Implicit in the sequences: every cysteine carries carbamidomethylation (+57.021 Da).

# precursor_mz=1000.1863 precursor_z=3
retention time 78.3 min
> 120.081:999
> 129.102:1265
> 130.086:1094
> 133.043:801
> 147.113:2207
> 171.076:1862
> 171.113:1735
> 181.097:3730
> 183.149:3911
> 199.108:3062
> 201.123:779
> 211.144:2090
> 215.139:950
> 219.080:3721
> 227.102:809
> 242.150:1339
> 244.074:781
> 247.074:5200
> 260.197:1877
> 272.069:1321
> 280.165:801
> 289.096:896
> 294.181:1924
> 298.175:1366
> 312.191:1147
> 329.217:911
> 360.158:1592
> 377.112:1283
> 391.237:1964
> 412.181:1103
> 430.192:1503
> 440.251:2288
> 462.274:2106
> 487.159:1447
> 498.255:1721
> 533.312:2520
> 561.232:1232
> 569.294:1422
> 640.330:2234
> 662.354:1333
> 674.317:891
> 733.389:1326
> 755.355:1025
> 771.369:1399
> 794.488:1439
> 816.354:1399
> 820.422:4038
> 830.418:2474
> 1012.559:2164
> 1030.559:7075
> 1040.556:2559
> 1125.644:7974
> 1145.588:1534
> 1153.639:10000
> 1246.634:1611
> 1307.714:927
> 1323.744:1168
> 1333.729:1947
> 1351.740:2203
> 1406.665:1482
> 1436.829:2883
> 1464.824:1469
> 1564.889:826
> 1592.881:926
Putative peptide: DMISQVRPIIPTIQCTDPISAEAAMIK (99%)
Calculated monoisotopic mass: 2997.5337 Da | Error: +1.1 ppm | Matched intensity: 84% | Backbone bonds with an ion: 20 of 26 | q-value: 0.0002 | Protein's organism: Treponema denticola | Stretches of unproven order: D1-M2, S4-V6, P8-I9, P11-T12, P18-I19
Ion assignments: 147.113 (y1+); 260.197 (y2+); 391.237 (y3+); 462.274 (y4+); 533.312 (y5+); 662.354 (y6+); 733.389 (y7+); 820.422 (y8+); 1030.559 (y10+); 1145.588 (y11+); 1246.634 (y12+); 1406.665 (y13+); 247.074 (b2+); 360.158 (b3+); 674.317 (b6+); 830.418 (b7+); 1040.556 (b9+); 1153.639 (b10+); 1351.740 (b12+); 1464.824 (b13+); 1592.881 (b14+); 129.102 (y1-H2O+); 130.086 (y1-NH3+); 1333.729 (b12-H2O+); 219.080 (a2+); 1012.559 (a9+); 1125.644 (a10+); 1323.744 (a12+); 1436.829 (a13+); 1564.889 (a14+); 171.113 (int(PT-CO)); 181.097 (int(PT-H2O)); 183.149 (int(PI-CO)); 199.108 (int(PT)); 201.123 (int(IS)); 211.144 (int(PI)); 215.139 (int(TI)); 242.150 (int(IQ)); 280.165 (int(PIS-H2O)); 289.096 (int(QC)); 294.181 (int(IPT-H2O)); 298.175 (int(PIS)); 312.191 (int(IPT)); 377.112 (int(CTD)); 440.251 (int(PTIQ)); 498.255 (int(PISAE)); 569.294 (int(PISAEA)); 133.043 (immonium C(cam))

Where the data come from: Material from Treponema denticola ATCC 35405 was analysed. Conditions of this sample: strain: ATCC 35405. Enzyme: trypsin. The mass spectrometer used for acquisition was Q Exactive.